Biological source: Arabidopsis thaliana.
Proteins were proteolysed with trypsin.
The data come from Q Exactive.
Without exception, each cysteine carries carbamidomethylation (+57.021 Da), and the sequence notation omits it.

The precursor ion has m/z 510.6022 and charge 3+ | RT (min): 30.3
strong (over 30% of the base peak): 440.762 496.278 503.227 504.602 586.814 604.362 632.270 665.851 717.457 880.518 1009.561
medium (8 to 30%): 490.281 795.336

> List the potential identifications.
QAGTYEYLDKITK
Conf.: 99%

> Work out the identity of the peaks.
440.762 y7^2, 496.278 y8-H2O^2, 503.227 b5-H2O, 504.602 precursor-H2O^3, 586.814 y9^2, 604.362 y5, 632.270 b6-H2O, 665.851 y11^2, 717.457 y6, 795.336 b7-H2O, 880.518 y7, 1009.561 y8

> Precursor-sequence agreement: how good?
The expected m/z is 510.5997, making the error +4.9 ppm.

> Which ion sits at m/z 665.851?
m/z: 665.851 | Ion: y11^2 | Description: the last 11 residues (GTYEYLDKITK), charge 2+

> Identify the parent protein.
Glutamate-1-semialdehyde 2,1-aminomutase 1, chloroplastic (GSA1, P42799), residues 366 to 378; number of other genes with the same peptide: 1.

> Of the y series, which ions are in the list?
y5, y6, y7, y8, y9 and y11.